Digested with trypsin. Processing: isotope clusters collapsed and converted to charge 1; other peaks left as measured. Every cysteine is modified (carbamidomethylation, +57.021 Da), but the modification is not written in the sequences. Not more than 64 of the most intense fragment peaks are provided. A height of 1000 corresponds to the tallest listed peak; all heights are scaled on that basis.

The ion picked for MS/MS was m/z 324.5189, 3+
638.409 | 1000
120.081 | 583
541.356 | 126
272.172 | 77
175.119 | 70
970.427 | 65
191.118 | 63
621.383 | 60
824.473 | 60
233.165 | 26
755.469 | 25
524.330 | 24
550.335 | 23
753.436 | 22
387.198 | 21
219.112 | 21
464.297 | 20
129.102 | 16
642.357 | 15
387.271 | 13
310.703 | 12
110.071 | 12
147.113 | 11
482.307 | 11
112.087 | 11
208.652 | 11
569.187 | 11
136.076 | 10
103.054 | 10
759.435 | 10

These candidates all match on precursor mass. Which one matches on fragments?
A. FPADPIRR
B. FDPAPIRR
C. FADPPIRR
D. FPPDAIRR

FADPPIRR, listed as C. Count the b and y ions that match: 3 for A, 3 for B, 6 for C and 2 for D.

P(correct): 0.99
Identified fragments: imm. R-NH3 = 112.087, imm. F = 120.081, y1+ = 175.119, a2+ = 191.118, b2+ = 219.112, internal PPIR = 464.297, y4-NH3+ = 524.330, y4+ = 541.356, y5-NH3+ = 621.383, y5+ = 638.409, y6+ = 753.436, y7+ = 824.473